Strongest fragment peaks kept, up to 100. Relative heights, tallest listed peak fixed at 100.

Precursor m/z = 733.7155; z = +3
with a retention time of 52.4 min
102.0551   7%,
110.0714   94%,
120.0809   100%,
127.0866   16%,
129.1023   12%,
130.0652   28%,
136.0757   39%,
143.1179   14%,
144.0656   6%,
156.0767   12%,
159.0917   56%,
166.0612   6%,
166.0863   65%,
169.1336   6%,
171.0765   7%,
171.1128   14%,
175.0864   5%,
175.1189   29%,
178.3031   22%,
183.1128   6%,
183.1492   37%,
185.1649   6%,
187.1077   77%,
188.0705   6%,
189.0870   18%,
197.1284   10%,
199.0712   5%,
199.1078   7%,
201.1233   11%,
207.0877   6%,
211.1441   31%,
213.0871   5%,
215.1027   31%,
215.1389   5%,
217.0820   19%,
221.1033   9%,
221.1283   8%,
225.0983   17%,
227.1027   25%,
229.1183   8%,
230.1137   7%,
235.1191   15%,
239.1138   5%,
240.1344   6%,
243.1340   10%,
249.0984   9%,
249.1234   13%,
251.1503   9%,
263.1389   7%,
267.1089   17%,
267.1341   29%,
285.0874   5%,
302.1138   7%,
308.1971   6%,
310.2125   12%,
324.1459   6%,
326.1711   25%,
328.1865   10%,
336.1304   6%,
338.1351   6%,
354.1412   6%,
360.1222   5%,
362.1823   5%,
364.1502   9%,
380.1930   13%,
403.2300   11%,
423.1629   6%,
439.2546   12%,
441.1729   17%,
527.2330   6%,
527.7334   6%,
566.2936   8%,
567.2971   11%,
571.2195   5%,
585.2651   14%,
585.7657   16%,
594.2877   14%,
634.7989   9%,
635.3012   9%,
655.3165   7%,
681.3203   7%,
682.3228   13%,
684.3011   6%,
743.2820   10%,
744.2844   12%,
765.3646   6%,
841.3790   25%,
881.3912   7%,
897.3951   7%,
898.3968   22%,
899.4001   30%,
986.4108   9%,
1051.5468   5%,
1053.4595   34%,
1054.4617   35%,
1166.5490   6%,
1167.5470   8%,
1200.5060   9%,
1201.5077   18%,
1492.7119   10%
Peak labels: 175.1189 = y1; 403.2300 = y3; 655.3165 = y5; 841.3790 = y7; 1053.4595 = y9; 527.2330 = y9(2+); 1166.5490 = y10; 171.1128 = b2; 143.1179 = a2; 102.0551 = imm. E; 110.0714 = imm. H; 527.7334 = y9(2+) iso1; 1054.4617 = y9 iso1; 1167.5470 = y10 iso1
Best hit: GLVPIVEPEVLPDGEHDLDR (75%)
Observed mass: 2198.125 Da

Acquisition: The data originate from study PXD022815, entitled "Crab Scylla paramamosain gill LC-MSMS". Sample origin: Scylla paramamosain. Proteins were digested with trypsin. Instrument: Orbitrap Fusion Lumos (fragmentation by HCD).